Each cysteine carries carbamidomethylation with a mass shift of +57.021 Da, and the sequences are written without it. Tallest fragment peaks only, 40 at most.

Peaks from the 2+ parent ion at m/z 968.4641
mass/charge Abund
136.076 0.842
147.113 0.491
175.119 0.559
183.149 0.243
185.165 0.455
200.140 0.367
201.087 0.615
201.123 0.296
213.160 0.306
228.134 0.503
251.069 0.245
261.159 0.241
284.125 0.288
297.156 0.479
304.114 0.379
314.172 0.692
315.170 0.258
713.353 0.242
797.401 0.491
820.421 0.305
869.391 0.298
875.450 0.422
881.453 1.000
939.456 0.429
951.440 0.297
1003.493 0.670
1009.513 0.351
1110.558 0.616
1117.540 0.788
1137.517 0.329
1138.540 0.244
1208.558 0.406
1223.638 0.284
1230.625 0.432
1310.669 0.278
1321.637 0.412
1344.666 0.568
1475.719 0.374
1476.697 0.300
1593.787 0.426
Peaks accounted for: 147.113 y1 | 1003.493 y9 | 1117.540 y10 | 1230.625 y11 | 1344.666 y12 | 1475.719 y13 | 201.087 b2 | 314.172 b3
Candidate: AEIFMNLNGAEEEVEIK
Estimated probability: 0.90
PTMs: none
Molecular formula: C84H134N20O30S
Theoretical neutral mass: 1934.9295 Da
Matched intensity: 27%
Backbone bonds with an ion: 8 of 16
Precursor neutral mass: 1934.914 Da

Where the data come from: Biological source: Pocillopora acuta. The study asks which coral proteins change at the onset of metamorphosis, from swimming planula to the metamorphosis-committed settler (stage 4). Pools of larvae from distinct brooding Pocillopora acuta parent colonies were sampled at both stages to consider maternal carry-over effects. Sample conditions: material: whole larvae (pool of 10); time: stage 4 settler. enzyme=trypsin. Precursors were fragmented using HCD; instrument: Q Exactive HF.